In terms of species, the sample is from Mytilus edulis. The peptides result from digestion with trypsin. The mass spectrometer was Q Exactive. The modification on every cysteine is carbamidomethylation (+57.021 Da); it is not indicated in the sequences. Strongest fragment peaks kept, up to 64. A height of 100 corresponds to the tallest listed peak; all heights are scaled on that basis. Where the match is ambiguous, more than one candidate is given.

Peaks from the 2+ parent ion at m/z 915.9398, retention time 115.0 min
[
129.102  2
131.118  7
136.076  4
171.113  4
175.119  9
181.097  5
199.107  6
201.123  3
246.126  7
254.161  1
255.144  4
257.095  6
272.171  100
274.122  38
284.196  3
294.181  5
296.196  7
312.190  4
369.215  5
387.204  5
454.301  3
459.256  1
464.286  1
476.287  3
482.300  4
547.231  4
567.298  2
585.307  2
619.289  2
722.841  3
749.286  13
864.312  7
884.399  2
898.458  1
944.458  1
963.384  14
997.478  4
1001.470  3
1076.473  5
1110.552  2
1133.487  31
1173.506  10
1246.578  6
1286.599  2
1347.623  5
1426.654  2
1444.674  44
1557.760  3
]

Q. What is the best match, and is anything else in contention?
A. LCIPTIGIVDSDCDPR
Estimated confidence: 0.99

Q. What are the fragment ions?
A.
m/z 171.113: IG internal
m/z 175.119: y1
m/z 181.097: PT-H2O internal
m/z 199.107: PT internal
m/z 246.126: a2
m/z 254.161: y2-H2O
m/z 255.144: y2-NH3
m/z 272.171: y2
m/z 274.122: b2
m/z 284.196: IGI internal
m/z 294.181: IPT-H2O internal
m/z 312.190: IPT internal
m/z 369.215: PTIG internal
m/z 387.204: b3
m/z 482.300: PTIGI internal
m/z 547.231: y4
m/z 567.298: b5-H2O
m/z 585.307: b5
m/z 722.841: y13++
m/z 749.286: y6
m/z 864.312: y7
m/z 963.384: y8
m/z 1076.473: y9
m/z 1133.487: y10
m/z 1246.578: y11
m/z 1347.623: y12
m/z 1426.654: b13-H2O
m/z 1444.674: b13
m/z 1557.760: y14